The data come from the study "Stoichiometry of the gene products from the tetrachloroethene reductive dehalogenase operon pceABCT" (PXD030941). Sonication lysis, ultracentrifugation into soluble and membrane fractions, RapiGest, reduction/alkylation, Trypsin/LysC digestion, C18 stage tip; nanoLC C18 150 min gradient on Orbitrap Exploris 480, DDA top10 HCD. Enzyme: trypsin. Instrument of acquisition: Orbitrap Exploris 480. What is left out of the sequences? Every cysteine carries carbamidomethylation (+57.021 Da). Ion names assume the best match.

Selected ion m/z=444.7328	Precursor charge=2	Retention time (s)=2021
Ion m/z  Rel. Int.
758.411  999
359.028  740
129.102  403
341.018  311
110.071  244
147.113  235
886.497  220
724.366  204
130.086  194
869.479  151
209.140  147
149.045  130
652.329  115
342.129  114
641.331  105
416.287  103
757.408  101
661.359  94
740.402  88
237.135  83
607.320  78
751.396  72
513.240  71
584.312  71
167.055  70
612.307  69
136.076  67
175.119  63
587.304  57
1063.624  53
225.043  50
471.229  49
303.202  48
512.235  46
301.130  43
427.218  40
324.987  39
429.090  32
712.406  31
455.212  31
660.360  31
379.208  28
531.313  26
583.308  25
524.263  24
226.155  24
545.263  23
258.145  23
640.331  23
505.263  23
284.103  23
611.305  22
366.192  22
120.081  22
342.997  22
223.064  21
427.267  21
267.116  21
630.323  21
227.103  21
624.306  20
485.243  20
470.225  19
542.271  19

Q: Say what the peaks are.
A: 110.071 = immonium H; 120.081 = immonium F; 129.102 = y1-H2O+; 130.086 = y1-NH3+; 147.113 = y1+; 209.140 = a2+; 237.135 = b2+; 258.145 = y2-H2O+; 366.192 = b3-H2O+; 505.263 = y5+; 524.263 = b5-H2O+; 542.271 = b5+; 652.329 = y6+; 751.396 = y7+

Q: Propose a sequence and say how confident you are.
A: HVFSAAEK
Confidence: 0.99
Probable second peptide in the scan: KPEDIGVK, 2+, precursor 443.26. Ions: 226.155 = b2+; 303.202 = y3+; 416.287 = y4+; 470.225 = b4+; 531.313 = y5+; 583.308 = b5+; 640.331 = b6+; 660.360 = y6+; 757.408 = y7+